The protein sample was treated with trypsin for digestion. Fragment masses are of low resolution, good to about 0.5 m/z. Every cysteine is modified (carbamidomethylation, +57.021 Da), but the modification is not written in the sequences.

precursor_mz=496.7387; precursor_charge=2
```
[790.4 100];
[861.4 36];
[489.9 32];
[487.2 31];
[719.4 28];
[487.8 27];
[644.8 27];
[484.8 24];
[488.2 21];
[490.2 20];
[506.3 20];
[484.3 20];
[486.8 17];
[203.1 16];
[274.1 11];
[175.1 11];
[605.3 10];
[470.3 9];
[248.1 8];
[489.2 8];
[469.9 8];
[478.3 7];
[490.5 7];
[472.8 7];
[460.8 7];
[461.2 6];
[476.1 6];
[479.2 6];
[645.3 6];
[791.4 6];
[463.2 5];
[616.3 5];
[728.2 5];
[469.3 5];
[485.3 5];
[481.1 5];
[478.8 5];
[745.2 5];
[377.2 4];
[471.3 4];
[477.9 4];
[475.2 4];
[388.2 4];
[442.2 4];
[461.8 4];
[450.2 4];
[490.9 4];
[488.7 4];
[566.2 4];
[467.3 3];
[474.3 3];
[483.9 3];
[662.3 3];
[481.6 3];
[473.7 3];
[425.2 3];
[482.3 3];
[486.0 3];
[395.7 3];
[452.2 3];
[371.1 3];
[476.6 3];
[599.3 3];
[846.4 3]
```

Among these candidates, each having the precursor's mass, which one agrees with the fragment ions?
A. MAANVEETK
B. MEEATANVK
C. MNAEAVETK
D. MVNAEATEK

Option A: MAANVEETK. The number of matched b and y ions is 15 for A, 3 for B, 8 for C and 4 for D.

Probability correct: 99%
Peaks accounted for: y2 248.1 | y3 377.2 | y4 506.3 | y5 605.3 | y6 719.4 | y7 790.4 | y7++ 395.7 | y8 861.4 | b2 203.1 | b3 274.1 | b4 388.2 | b5 487.2 | b6 616.3 | b7 745.2 | b8 846.4 | b4-NH3 371.1 | b5-H2O 469.3 | b5-NH3 470.3 | b6-NH3 599.3 | b7-NH3 728.2 | a2 175.1 | prec-H2O++ 487.8 | y7 isotope 791.4